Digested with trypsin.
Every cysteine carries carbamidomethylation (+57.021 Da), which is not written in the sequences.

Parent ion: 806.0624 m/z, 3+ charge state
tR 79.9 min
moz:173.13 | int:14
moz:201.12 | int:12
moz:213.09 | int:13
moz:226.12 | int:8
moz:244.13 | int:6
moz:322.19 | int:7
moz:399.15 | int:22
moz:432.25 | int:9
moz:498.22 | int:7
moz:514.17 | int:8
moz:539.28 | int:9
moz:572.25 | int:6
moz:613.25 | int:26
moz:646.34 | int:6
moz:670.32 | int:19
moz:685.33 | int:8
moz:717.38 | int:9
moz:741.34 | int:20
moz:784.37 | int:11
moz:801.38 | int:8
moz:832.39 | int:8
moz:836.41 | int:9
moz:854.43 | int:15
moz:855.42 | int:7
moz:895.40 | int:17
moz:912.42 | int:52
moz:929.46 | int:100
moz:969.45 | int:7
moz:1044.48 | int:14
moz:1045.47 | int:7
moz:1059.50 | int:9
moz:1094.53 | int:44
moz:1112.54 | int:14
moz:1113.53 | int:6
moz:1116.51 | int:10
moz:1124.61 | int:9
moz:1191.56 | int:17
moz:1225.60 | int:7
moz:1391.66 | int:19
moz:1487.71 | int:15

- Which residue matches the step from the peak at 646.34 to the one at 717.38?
  For a gap of 71.04, the match is alanine (A), with residue mass 71.04.

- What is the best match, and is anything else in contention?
  (-17.03)-QTKPTMNQISIFDPDADVDKLG
Conf.: almost certain

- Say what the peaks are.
  - 173.13: internal-IS-CO
- 201.12: internal-IS
- 213.09: b2
- 244.13: internal-DK
- 399.15: internal-DPDA
- 432.25: y4
- 498.22: internal-PDADV
- 539.28: b5
- 572.25: internal-PTMNQ
- 613.25: internal-PDADVD
- 646.34: y6
- 670.32: b6
- 685.33: internal-PTMNQI
- 717.38: y7
- 784.37: b7
- 832.39: y8
- 895.40: b8-NH3
- 912.42: b8
- 929.46: y9
- 1044.48: y10
- 1094.53: b10-H2O
- 1112.54: b10
- 1191.56: y11
- 1225.60: b11
- 1391.66: y13
- 1487.71: b13

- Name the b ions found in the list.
  b2, b5, b6, b7, b8, b10, b11 and b13.

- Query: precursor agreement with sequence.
  Calculation gives m/z 806.0615, hence an error of +1.1 ppm.

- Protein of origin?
  Zinc finger protein (SMACR_02204, A0A8S8ZTZ7), residues 65 to 86.